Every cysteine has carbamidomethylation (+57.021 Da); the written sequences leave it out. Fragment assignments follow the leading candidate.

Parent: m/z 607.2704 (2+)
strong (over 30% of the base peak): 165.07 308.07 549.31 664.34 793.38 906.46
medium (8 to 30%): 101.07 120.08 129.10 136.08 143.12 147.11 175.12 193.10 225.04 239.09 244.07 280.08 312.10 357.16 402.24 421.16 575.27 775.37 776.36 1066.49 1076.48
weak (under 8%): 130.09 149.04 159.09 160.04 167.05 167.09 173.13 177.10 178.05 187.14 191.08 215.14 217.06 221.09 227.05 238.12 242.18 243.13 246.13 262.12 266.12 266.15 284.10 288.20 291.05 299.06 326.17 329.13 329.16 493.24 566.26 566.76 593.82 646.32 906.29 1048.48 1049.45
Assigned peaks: 120.08 (F immonium), 175.12 (y1), 215.14 (LE-CO internal), 243.13 (LE internal), 244.07 (b2-CH4SO), 262.12 (FN internal), 280.08 (a2), 288.20 (y2), 308.07 (b2), 357.16 (b3-CH4SO), 402.24 (y3), 421.16 (b3), 549.31 (y4), 575.27 (precursor-CH4SO++), 664.34 (y5), 775.37 (y6-H2O), 793.38 (y6), 906.46 (y7), 1048.48 (y8-H2O), 1066.49 (y8)
Possible identities:
1. M[+15.9949]CLEDFNIR	0.99
Molecular formula: C50H80N14O17S2; Explained intensity: 58%; Bonds covered: 8 of 8; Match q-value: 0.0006; Source protein: Vesicle-fusing ATPase (nsfA, Q75JI3); Position in protein: 728-736; Taxon: Dictyostelium discoideum; Precursor neutral mass: 1212.526 Da

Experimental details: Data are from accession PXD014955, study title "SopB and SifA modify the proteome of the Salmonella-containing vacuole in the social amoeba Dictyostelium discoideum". Species listed for the study: Dictyostelium discoideum and Salmonella enterica subsp. enterica serovar Typhimurium str. 14028S. The peptides come from proteins digested with trypsin. Tandem mass spectra were obtained on Q Exactive by means of HCD fragmentation.